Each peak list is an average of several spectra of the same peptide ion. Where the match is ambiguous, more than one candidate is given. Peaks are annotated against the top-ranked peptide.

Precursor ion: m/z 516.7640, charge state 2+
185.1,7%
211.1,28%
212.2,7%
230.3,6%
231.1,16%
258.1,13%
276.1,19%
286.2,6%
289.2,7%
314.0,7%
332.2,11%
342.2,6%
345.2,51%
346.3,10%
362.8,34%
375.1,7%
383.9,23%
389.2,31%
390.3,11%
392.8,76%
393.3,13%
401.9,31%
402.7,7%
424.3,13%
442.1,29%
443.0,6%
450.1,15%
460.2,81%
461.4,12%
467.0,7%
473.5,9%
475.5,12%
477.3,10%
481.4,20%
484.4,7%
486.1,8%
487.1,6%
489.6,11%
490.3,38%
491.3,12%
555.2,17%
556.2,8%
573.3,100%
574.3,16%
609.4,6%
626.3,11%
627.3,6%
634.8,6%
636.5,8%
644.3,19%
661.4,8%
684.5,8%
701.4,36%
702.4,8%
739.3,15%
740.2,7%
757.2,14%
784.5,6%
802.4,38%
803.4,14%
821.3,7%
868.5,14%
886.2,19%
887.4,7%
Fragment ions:
  276.1 y(2)
  389.2 y(3)
  460.2 y(4)
  573.3 y(5)
  701.4 y(6)
  802.4 y(7)
  401.9 y(7)^2
  231.1 b(2)
  332.2 b(3)
  644.3 b(6)
  757.2 b(7)
  258.1 y(2)-H2O
  784.5 y(7)-H2O
  314.0 b(3)-H2O
  442.1 b(4)-H2O
  555.2 b(5)-H2O
  626.3 b(6)-H2O
  739.3 b(7)-H2O
  390.3 y(3) iso1
  461.4 y(4) iso1
  574.3 y(5) iso1
  702.4 y(6) iso1
  740.2 b(7)-H2O iso1
  803.4 y(7) iso1
Candidate: DDTQIALEK
Confidence: 0.99
Close rivals: nothing close
PTMs: none | Molecular formula: C43H73N11O18 | Calculated monoisotopic mass: 1031.5135 Da | Cleavages seen: 6 of 8 | Protein match: La protein homolog (sla1, P87058) | Position in protein: 166-174

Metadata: This one is from Schizosaccharomyces pombe. Fragment ions were generated by CID. Fragment masses are of low resolution, good to about 0.5 m/z.